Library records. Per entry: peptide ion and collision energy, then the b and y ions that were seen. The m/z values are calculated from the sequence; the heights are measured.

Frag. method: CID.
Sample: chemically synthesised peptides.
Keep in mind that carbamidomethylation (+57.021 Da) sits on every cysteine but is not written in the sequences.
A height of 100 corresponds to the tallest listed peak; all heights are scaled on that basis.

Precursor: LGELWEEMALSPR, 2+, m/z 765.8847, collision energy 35
272.172 25 y2
300.155 14 b3
337.686 2 y6^2
359.204 76 y3
402.208 6 y7^2
413.239 18 b4
472.288 32 y4
543.325 32 y5
599.319 29 b5
616.311 100 y10^2
674.365 31 y6
709.343 49 y12^2
728.361 47 b6
803.408 28 y7
857.404 22 b7
932.451 43 y8
988.444 17 b8
1059.482 30 b9
1118.530 47 y9
1172.566 62 b10
1231.614 11 y10
1259.598 23 b11
1356.650 4 b12
1360.657 2 y11
1417.678 3 y12

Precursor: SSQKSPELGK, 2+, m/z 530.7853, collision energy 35
175.071 10 b2
204.134 16 y2
272.160 10 y5^2
303.130 15 b3
308.158 1 b6^2
317.218 40 y3
372.680 11 b7^2
379.724 3 y7^2
429.222 8 b8^2
431.225 13 b4
443.753 25 y8^2
446.261 9 y4
487.269 28 y9^2
518.257 23 b5
543.314 42 y5
615.310 4 b6
630.346 100 y6
744.352 25 b7
758.441 51 y7
857.436 18 b8
886.499 9 y8
914.458 20 b9
973.531 1 y9

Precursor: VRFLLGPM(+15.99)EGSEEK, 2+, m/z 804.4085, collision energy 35
256.177 8 b2
276.155 14 y2
392.247 1 b7^2
403.245 8 b3
405.198 4 y3
413.168 2 y7^2
490.205 2 y9^2
492.230 6 y4
516.329 28 b4
530.286 3 b9^2
546.747 1 y10^2
549.251 44 y5
558.797 3 b10^2
602.313 10 b11^2
603.290 2 y11^2
629.413 100 b5
666.834 5 b12^2
678.294 16 y6
686.435 35 b6
731.356 9 b13^2
754.874 19 y13^2
783.488 6 b7
825.329 1 y7
922.382 16 y8
930.523 16 b8
979.404 69 y9
1059.566 38 b9
1092.488 22 y10
1116.587 8 b10
1203.619 12 b11
1205.572 7 y11
1332.662 61 b12
1352.640 14 y12
1461.704 29 b13

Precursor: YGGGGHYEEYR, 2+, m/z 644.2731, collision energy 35
221.092 3 b2
265.111 1 b6^2
278.114 3 b3
335.135 1 b4
338.182 100 y2
380.169 1 y5^2
392.156 2 b5
411.164 1 b8^2
448.698 22 y6^2
467.225 23 y3
475.686 1 b9^2
477.209 9 y7^2
505.720 23 y8^2
529.215 33 b6
534.231 90 y9^2
557.217 1 b10^2
562.741 78 y10^2
596.267 42 y4
692.279 22 b7
759.331 87 y5
821.321 20 b8
896.390 27 y6
950.364 81 b9
953.411 15 y7
1010.433 7 y8
1067.454 9 y9
1113.427 10 b10
1124.476 7 y10

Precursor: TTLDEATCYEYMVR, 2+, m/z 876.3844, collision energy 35
274.187 7 y2
316.187 2 b3
405.228 29 y3
431.214 8 b4
560.256 8 b5
561.241 4 y8^2
568.291 57 y4
631.293 17 b6
661.281 3 y10^2
697.334 43 y5
718.795 3 y11^2
732.341 14 b7
775.337 40 y12^2
825.861 6 y13^2
860.397 59 y6
892.372 8 b8
1020.428 69 y7
1055.435 11 b9
1121.475 100 y8
1184.478 17 b10
1192.513 55 y9
1321.555 24 y10
1347.541 14 b11
1436.582 19 y11
1478.581 6 b12
1549.666 4 y12
1577.650 11 b13